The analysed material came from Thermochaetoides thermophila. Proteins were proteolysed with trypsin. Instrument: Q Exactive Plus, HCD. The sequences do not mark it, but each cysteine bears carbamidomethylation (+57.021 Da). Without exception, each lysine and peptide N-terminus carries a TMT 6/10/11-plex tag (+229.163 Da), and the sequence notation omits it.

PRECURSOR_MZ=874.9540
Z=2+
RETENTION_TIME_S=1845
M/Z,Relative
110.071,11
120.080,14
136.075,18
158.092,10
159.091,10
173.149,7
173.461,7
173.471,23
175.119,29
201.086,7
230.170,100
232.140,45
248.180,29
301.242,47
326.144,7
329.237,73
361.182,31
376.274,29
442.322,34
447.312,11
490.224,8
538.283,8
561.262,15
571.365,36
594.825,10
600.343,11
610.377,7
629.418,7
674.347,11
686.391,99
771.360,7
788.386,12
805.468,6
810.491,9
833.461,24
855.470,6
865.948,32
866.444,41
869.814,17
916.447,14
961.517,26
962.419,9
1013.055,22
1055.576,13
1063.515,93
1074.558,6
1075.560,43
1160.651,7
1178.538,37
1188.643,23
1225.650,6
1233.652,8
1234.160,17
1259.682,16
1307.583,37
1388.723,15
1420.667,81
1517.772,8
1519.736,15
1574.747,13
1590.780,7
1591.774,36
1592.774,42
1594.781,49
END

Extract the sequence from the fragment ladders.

At charge 2+, a precursor m/z of 874.9540 gives a neutral mass of 1747.893 Da.

y series | from C-terminus | start H2O + H+ (19.018):
y1 175.119: +156.101 = R
y2 232.140: +57.021 = G
y3 361.182: +129.042 = E
y4 490.224: +129.042 = E
y5 561.262: +71.038 = A
y6 674.347: +113.085 = L/I
y7 788.386: +114.039 = N
y8 916.447: +128.061 = Q
y9 1063.515: +147.068 = F
y10 1178.538: +115.023 = D
y11 1307.583: +129.045 = E
y12 1420.667: +113.084 = L/I
Final y -> MH+: 328.23 = V with the terminal +229.16

b fragments, read from the N-terminus, starting with one proton (1.007):
b1 329.237: +328.230 = V with the terminal +229.16
b2 442.322: +113.085 = L/I
b3 571.365: +129.043 = E
b4 686.391: +115.026 = D
b5 833.461: +147.070 = F
b6 961.517: +128.056 = Q
b7 1075.560: +114.043 = N
b8 1188.643: +113.083 = L/I
b9 1259.682: +71.039 = A
b10 1388.723: +129.041 = E
b11 1517.772: +129.049 = E
Going from the last b ion to the whole peptide (MH+ minus water): 213.12 = a gap that could be G + R, or N + V

The peptide that matches is VLEDFQNLAEEGR, with a calculated mass of 1747.894 Da. The masses do not tell L from I, so that choice is not read from the ladders.

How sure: almost certain, 99%
Identified fragments: [(120.08, "imm F"), (158.09, "y1-NH3"), (175.12, "y1"), (201.09, "int(AE)"), (230.17, "intact tag"), (232.14, "y2"), (301.24, "a1"), (329.24, "b1"), (361.18, "y3"), (442.32, "b2"), (490.22, "y4"), (561.26, "y5"), (571.37, "b3"), (674.35, "y6"), (686.39, "b4"), (771.36, "y7-NH3"), (788.39, "y7"), (805.47, "a5"), (833.46, "b5"), (865.95, "prec-H2O^2"), (866.44, "prec-NH3^2"), (916.45, "y8"), (961.52, "b6"), (1063.52, "y9"), (1075.56, "b7"), (1160.65, "a8"), (1178.54, "y10"), (1188.64, "b8"), (1259.68, "b9"), (1307.58, "y11"), (1388.72, "b10"), (1420.67, "y12"), (1517.77, "b11")]